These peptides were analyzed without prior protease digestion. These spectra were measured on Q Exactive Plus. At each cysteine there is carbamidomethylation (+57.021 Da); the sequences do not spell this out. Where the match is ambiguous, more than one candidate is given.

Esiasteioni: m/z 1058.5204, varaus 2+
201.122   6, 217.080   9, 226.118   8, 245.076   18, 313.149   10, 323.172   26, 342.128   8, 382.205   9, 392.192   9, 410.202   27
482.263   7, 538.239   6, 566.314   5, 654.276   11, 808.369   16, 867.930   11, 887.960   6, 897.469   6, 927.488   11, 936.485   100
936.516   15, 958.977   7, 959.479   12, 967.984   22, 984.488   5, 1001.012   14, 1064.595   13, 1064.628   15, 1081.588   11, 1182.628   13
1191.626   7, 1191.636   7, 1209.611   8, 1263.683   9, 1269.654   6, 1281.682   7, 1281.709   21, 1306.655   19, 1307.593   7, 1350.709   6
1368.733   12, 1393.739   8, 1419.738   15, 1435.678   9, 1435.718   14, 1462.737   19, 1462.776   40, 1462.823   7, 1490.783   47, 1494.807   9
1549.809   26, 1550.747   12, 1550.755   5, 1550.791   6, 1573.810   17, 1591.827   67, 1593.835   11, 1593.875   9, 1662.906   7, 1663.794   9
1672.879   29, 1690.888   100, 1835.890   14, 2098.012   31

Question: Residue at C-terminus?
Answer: Residue: tyrosine (Y).

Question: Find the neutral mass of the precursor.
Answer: The m/z less the proton mass (1.00728), all multiplied by 2, is 2115.026 Da.

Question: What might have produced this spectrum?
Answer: DEPPQSPWDRVKDLATVY
Assignment confidence: high, 99%

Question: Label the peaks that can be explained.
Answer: a(2) 217.080; b(2) 245.076; internal PQS 313.149; internal PPQ 323.172; b(3) 342.128; internal PPQS 410.202; y(5) 566.314; b(6) 654.276; b(15) 2+ 867.930; y(15) 2+ 887.960; y(16)-H2O 2+ 927.488; y(16) 2+ 936.485; b(17)-H2O 2+ 958.977; b(17)-NH3 2+ 959.479; b(17) 2+ 967.984; y(17) 2+ 1001.012; y(9) 1064.595; b(11) 1307.593; b(12) 1435.678; y(12) 1462.776; y(13) 1549.809; b(13) 1550.747; b(14) 1663.794; b(16) 1835.890

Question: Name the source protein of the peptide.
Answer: Apolipoprotein A-I (APOA1, P02647), residues 25 to 42.